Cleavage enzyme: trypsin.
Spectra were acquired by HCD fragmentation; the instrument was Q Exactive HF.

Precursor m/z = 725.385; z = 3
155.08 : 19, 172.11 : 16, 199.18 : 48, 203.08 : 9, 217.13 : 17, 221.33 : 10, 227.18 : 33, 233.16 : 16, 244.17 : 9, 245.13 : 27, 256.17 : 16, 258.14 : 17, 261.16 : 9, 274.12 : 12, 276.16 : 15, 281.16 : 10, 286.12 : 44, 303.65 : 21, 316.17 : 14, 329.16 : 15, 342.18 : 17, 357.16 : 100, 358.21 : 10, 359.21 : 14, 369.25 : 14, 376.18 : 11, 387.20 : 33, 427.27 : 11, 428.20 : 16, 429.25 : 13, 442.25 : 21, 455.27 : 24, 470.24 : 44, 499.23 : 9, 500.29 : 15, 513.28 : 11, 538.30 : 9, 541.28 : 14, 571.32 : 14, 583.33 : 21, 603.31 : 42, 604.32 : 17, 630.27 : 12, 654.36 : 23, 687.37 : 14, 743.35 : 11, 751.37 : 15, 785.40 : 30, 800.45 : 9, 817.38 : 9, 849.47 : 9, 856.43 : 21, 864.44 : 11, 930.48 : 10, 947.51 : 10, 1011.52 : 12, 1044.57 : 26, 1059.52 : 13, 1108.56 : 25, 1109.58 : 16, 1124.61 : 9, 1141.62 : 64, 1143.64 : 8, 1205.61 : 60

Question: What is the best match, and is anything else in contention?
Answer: ILMAAPGMAIPPFIM(ox)NTLEK
Certainty: 0.99

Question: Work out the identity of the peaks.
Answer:
276.16  y2+
604.32  y5+
751.37  y6+
376.18  y6++
864.44  y7+
1011.52  y8+
1108.56  y9+
1205.61  y10+
603.31  y10++
227.18  b2+
358.21  b3+
429.25  b4+
500.29  b5+
654.36  b7+
785.40  b8+
856.43  b9+
258.14  y2-H2O+
687.37  y6-CH4SO+
947.51  y8-CH4SO+
1044.57  y9-CH4SO+
1141.62  y10-CH4SO+
199.18  a2+
274.12  int MAA
286.12  int PGM
316.17  int LMA
342.18  int PPF
357.16  int APGM
387.20  int LMAA
455.27  int IPPF
470.24  int PGMAI